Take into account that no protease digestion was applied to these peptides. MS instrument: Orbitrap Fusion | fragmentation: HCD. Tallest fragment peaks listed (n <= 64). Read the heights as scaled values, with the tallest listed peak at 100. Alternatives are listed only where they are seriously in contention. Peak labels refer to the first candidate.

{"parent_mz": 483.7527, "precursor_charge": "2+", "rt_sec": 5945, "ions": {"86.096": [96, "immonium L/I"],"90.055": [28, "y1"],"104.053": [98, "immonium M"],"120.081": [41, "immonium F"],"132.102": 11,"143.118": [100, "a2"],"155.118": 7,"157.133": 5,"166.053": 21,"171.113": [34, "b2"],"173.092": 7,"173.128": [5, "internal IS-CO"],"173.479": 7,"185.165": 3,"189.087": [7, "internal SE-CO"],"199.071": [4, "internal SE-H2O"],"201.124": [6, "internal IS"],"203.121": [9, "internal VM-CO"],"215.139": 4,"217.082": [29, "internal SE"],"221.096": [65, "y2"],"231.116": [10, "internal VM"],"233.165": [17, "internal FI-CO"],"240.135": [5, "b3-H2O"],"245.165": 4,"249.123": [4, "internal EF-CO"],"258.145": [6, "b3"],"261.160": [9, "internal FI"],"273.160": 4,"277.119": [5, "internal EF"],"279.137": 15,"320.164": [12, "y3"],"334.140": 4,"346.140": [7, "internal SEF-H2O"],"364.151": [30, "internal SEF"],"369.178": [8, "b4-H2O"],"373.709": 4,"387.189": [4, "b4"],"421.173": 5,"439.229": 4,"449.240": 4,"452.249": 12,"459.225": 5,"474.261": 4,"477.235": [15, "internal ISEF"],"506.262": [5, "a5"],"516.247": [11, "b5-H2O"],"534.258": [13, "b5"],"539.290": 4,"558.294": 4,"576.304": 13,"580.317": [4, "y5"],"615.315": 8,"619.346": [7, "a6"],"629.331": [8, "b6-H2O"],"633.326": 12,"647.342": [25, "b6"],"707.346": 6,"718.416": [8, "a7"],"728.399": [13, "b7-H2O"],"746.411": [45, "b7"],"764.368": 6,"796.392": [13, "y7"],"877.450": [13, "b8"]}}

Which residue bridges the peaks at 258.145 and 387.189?
It works out to 129.044, which fits glutamate (E) (residue mass 129.043).

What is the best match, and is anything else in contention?
GISEFIVMA
Confidence: very high
Close rivals: n/a

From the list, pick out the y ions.
y1, y2, y3, y5 and y7.

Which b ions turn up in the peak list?
b2, b3, b4, b5, b6, b7 and b8.